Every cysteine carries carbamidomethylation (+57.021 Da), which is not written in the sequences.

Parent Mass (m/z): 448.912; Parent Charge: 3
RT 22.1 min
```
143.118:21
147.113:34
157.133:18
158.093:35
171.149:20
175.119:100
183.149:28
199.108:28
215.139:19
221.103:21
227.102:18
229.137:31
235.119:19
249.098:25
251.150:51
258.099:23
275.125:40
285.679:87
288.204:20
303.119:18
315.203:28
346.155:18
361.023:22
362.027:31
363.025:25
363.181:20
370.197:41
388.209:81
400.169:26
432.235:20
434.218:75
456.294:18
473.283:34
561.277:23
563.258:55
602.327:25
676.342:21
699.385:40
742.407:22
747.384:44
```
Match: IHHPIALEAGMR
Chance of being right: 99%
Formula: C59H97N19O15S | Bonds covered: 8 of 11 | Order not fixed by the main ion series: I1-H2, P4-I5, G10-M11
Peak labels: 158.093 (y1-NH3+), 175.119 (y1+), 235.119 (internal HP), 251.150 (b2+), 275.125 (internal HH), 346.155 (y3-NH3+), 363.181 (y3+), 370.197 (b3-H2O+), 388.209 (b3+), 434.218 (y4+), 563.258 (y5+), 676.342 (y6+), 747.384 (y7+)

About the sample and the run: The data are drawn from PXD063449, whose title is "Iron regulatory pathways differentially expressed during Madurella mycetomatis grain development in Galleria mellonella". Taxon: Madurella mycetomatis. Sample conditions: strain: MM55; material: mycelia; treatment: iron limitation; time: 7 days; medium: iron-deplete yeast nitrogen base with glucose and glutamine, pH 6.5; extract: SDS lysate, FASP tryptic digest. Enzymatic digestion was performed using trypsin. Acquisition details: instrument Q Exactive, fragmentation HCD.